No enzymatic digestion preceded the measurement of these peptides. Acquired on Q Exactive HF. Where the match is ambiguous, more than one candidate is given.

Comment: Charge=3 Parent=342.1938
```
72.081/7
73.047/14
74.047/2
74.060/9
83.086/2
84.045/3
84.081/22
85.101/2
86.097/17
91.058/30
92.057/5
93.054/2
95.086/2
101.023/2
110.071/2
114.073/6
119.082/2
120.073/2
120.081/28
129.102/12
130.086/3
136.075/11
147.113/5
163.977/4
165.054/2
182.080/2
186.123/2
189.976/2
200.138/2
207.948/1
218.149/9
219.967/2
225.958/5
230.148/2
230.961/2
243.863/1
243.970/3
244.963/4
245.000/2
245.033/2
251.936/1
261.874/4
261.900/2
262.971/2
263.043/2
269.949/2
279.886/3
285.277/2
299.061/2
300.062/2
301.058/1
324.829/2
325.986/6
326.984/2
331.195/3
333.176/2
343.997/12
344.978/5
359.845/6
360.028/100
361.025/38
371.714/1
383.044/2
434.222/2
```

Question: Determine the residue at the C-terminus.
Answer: That is lysine (K).

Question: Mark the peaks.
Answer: 147.113 = y1 | 74.060 = y1++ | 218.149 = y2 | 333.176 = y3 | 434.222 = y4 | 230.148 = b2 | 331.195 = b3 | 129.102 = y1-H2O | 130.086 = y1-NH3 | 200.138 = y2-H2O | 84.081 = immonium K-NH3 | 86.097 = immonium L/I | 120.081 = immonium F

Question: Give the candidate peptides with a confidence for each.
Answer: {"KTTIFTDAK": "99%"}

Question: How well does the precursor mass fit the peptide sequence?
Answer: We calculate m/z 342.1940, so the error is -0.5 ppm.